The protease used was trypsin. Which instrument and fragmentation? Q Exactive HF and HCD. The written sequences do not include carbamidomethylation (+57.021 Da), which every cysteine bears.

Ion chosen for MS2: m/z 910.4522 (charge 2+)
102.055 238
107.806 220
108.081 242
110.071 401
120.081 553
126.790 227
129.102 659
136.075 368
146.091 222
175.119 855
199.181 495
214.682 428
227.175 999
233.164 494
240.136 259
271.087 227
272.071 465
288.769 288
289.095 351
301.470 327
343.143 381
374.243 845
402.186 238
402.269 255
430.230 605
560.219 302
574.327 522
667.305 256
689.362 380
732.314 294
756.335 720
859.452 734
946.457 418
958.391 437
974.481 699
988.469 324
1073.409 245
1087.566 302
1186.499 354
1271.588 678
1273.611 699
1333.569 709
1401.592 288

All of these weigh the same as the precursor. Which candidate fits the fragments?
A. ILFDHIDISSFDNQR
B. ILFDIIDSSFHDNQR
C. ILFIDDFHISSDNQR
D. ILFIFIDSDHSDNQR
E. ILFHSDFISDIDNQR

Answer: D

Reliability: secure
Peak assignments: H immonium at 110.07, F immonium at 120.08, y1 at 175.12, a2 at 199.18, b2 at 227.18, b3 at 374.24, y6 at 756.34, y8 at 958.39, y9 at 1073.41, y10 at 1186.50, y11 at 1333.57